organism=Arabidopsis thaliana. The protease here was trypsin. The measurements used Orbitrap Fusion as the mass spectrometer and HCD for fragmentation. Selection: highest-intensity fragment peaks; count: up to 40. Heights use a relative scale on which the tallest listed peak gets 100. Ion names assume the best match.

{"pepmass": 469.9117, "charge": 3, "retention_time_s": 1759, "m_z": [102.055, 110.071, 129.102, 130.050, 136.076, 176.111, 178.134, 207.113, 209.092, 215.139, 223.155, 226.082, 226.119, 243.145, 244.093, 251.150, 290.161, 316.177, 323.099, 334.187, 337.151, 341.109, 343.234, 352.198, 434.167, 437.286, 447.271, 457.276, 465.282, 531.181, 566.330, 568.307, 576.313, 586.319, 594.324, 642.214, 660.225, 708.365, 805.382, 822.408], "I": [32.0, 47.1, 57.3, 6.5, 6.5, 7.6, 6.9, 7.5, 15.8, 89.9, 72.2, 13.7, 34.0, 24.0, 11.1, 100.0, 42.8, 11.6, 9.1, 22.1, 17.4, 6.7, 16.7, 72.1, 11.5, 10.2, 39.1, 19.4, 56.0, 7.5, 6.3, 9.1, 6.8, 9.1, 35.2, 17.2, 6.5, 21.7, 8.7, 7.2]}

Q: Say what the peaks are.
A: 102.055 imm(E), 110.071 imm(H), 215.139 y2, 223.155 a2, 226.082 internal EN-H2O, 243.145 internal NK, 244.093 internal EN, 251.150 b2, 334.187 b3-H2O, 343.234 y3, 352.198 b3, 437.286 a4, 447.271 b4-H2O, 457.276 y4, 465.282 b4, 566.330 a5, 568.307 y5-H2O, 576.313 b5-H2O, 586.319 y5, 594.324 b5, 708.365 b6, 805.382 b7-NH3, 822.408 b7

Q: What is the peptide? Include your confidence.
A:
* HITLENNENKPV [99%]

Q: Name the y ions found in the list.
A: y2, y3, y4 and y5.

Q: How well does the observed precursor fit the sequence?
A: The calculated value is m/z 469.9124, and the resulting error is -1.5 ppm.

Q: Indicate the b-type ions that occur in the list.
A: b2, b3, b4, b5, b6 and b7.